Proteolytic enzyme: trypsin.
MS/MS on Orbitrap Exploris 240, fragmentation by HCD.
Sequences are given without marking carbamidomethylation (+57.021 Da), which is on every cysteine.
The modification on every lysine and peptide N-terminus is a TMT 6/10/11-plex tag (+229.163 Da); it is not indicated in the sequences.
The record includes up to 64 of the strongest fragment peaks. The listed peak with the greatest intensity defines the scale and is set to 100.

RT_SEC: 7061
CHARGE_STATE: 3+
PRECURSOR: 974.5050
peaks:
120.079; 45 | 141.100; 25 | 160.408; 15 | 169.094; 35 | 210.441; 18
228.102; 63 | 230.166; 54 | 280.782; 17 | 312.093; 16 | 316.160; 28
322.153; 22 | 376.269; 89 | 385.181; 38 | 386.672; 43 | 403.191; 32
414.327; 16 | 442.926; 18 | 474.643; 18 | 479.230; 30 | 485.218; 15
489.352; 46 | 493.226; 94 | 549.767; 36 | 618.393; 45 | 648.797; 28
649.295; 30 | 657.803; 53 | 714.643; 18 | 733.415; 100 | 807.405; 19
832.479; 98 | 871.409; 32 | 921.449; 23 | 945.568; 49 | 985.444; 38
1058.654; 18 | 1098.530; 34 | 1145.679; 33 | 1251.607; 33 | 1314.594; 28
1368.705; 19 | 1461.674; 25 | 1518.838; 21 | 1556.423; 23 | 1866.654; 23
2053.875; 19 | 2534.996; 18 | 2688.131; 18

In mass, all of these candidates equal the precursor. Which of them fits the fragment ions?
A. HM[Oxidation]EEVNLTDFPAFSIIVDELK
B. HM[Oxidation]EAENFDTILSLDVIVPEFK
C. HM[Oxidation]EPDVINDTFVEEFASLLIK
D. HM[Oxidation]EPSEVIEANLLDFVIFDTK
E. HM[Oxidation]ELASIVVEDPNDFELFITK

A, which is HM[Oxidation]EEVNLTDFPAFSIIVDELK. Ion types: b and y; matched: 17 for A, 2 for B, 4 for C, 2 for D and 2 for E.

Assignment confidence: 0.99
Peak assignments:
733.415 → y4
832.479 → y5
493.226 → b6 2+
376.269 → y1
230.166 → tag ion
657.803 → b9 2+
945.568 → y6
489.352 → y2
120.079 → Imm-F
618.393 → y3
386.672 → b4 2+
985.444 → b6
549.767 → b7 2+
169.094 → internal-PA
1098.530 → b7
1145.679 → y8
403.191 → internal-PAFS
871.409 → b5
649.295 → b9-NH3 2+
1314.594 → b9
316.160 → internal-FPA
648.797 → b9-H2O 2+
1461.674 → b10
141.100 → internal-PA-CO
921.449 → b6-CH4SO
322.153 → b3 2+
807.405 → b5-CH4SO
1058.654 → y7